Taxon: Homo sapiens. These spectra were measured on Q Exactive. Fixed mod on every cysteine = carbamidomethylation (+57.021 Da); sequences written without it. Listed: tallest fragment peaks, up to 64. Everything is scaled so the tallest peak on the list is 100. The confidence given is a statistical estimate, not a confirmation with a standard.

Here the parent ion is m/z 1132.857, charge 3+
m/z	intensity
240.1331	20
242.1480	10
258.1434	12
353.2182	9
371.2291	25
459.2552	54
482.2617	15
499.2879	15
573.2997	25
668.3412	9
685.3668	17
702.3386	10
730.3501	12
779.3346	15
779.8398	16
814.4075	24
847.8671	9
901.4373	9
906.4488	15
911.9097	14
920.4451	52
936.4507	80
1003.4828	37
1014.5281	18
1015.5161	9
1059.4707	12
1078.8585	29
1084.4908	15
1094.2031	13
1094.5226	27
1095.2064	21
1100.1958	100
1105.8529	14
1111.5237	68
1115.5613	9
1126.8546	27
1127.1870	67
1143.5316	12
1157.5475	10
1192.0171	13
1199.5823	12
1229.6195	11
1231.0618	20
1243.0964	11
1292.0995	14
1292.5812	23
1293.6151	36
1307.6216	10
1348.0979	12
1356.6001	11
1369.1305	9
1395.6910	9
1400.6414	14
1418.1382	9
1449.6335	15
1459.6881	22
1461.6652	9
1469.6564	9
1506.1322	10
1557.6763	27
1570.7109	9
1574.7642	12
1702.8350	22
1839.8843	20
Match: KEIQWESLTTSAAEGAHPS[+79.9663]PLM[+15.9949]PHENPASGK (prob. 0.99)
Modified residues: phosphorylation on S19 and oxidation on M22 | Chemical formula: C143H223N40O52PS | Calculated mass: 3395.5493 Da | Explained intensity: 84% | Order taken from the database: K1-E2, T10-E14, G15-A16, P18-S19, P20-L21, P23-H24, P27-K31
Peak annotations: 1100.20 = precursor-H3PO4^3+, 936.45 = y9, 1111.52 = precursor-CH4SO^3+, 1127.19 = precursor-NH3^3+, 459.26 = y5, 920.45 = b17^2+, 1003.48 = b19-H3PO4^2+, 1293.62 = y12, 1557.68 = y14, 1126.85 = precursor-H2O^3+, 371.23 = b3, 573.30 = y6, 814.41 = b6, 1292.58 = y25^2+ M+1, 1459.69 = y14-H3PO4, 1702.84 = b16, 1839.88 = b17, 1231.06 = b22^2+, 240.13 = b2-H2O, 1014.53 = b8, 685.37 = b5, 779.84 = y14^2+ M+1, 499.29 = b4, 482.26 = b4-NH3, 1449.63 = y27^2+, 779.33 = y14^2+, 1400.64 = y27-H3PO4^2+, 911.91 = y17^2+, 1292.10 = y25^2+, 1192.02 = y23^2+, 730.35 = y14-H3PO4^2+, 1574.76 = b14, 1348.10 = b24^2+, 1199.58 = b10-NH3, 258.14 = b2, 1229.62 = y12-CH4SO, 1356.60 = y26^2+, 1243.10 = y25-H3PO4^2+, 702.34 = y7, 1157.55 = b21^2+, 1307.62 = y26-H3PO4^2+, 242.15 = internal IQ, 353.22 = b3-H2O, 1469.66 = b26^2+, 1015.52 = b8 M+1, 668.34 = b5-NH3, 901.44 = b7, 1115.56 = b9, 847.87 = y15^2+